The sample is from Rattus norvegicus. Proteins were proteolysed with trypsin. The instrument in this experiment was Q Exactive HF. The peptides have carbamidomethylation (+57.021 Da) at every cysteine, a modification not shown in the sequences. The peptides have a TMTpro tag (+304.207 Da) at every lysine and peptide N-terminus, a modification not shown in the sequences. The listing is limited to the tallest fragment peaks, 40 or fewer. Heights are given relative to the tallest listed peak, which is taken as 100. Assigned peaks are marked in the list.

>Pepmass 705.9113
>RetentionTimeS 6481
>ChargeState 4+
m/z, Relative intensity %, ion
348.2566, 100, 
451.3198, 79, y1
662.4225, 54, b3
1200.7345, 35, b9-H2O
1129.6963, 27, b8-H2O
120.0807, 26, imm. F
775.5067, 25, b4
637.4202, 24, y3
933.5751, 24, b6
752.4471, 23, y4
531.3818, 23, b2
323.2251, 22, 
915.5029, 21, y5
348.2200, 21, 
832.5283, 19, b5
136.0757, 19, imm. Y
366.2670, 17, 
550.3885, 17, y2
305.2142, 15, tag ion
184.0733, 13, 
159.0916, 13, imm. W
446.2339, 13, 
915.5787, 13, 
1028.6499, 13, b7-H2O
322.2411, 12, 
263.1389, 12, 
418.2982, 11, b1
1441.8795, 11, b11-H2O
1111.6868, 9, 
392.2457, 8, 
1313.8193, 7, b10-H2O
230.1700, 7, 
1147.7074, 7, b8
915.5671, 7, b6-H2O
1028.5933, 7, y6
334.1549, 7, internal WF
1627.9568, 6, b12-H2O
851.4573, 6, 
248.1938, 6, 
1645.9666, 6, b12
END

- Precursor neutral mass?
  Evaluating 4 × (m/z − 1.00728) gives 2819.616 Da.

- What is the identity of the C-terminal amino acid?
  Lysine, written K.

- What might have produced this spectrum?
  IIMIGTLTALQWFIYDSVK
Confidence: 99%
Lower-ranked matches: none

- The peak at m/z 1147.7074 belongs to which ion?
  The ion at m/z 1147.7074 is b8, corresponding to the first 8 residues (IIMIGTLT), charge 1+.